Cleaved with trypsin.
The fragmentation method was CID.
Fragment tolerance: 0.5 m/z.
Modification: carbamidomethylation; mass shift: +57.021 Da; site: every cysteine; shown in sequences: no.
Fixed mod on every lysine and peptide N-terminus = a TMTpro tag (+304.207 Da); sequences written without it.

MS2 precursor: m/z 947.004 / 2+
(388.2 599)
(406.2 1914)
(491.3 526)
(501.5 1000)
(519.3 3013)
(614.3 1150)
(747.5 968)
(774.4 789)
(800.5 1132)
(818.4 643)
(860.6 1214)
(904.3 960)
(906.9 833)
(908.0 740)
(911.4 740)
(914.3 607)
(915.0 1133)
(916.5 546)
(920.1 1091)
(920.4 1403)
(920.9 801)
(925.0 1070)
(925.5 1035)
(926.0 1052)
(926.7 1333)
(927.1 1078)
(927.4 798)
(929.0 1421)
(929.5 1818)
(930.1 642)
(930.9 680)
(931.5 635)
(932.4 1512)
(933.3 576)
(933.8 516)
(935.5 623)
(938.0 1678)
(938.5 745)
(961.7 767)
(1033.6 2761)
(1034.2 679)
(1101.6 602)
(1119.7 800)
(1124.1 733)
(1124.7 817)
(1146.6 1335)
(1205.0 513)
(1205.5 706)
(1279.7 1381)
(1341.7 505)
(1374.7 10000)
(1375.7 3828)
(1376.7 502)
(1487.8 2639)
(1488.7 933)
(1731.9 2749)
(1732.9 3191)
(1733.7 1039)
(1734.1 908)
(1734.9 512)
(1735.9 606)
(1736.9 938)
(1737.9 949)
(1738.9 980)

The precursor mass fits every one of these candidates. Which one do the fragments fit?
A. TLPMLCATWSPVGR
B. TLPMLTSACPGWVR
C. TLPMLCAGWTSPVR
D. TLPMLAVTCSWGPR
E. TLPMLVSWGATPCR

Choose B, TLPMLTSACPGWVR. Matching the b and y ions to the spectrum gives 8 for A, 15 for B, 8 for C, 9 for D and 8 for E.

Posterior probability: 99%
Annotation: 406.2 b1 | 491.3 a2 | 501.5 b2-H2O | 519.3 b2 | 614.3 y5 | 747.5 b4 | 774.4 y6 | 860.6 b5 | 914.3 y8-H2O | 932.4 y8 | 933.3 y8 isotope | 938.0 p-H2O 2+ | 961.7 b6 | 1033.6 y9 | 1101.6 b8-H2O | 1119.7 b8 | 1146.6 y10 | 1279.7 b9 | 1374.7 y12 | 1375.7 y12 isotope | 1376.7 b10 | 1487.8 y13 | 1488.7 y13 isotope